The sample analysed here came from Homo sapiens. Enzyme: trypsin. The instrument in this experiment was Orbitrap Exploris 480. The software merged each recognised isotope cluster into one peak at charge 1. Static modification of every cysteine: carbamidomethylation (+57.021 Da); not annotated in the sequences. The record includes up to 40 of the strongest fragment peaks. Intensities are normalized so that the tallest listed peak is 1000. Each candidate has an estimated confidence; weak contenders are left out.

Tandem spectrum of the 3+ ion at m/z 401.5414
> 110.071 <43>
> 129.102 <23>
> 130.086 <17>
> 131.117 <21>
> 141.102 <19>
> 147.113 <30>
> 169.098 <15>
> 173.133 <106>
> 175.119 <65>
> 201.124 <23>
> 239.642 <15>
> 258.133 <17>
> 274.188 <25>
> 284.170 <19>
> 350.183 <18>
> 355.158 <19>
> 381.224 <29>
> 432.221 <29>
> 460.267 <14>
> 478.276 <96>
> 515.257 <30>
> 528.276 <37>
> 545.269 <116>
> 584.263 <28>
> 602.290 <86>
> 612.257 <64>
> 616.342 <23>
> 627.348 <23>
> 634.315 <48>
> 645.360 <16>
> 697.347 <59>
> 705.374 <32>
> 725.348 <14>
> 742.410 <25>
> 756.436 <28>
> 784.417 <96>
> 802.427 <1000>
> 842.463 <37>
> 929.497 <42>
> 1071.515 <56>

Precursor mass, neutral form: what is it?
1201.602 Da = 3 × (m/z − 1.00728).

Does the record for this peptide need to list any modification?
Negative.

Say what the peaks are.
y1 +K 147.113, y2 +H 284.170, y3 +P 381.224, y4 +P 478.276, y4++ 239.642, y8 842.463, y9 +S 929.497, y10++ +C 545.269, b6 612.257, b7 +I 725.348, y1-H2O 129.102, y1-NH3 130.086, y4-H2O 460.267, y10-H2O 1071.515, a6 584.263, a7 697.347, H immonium 110.071

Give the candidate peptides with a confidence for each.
{"LCSHGGIPPHK": "99%"}

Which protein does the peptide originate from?
Ubiquitin carboxyl-terminal hydrolase 20 (USP20, Q9Y2K6), residues 735 to 745.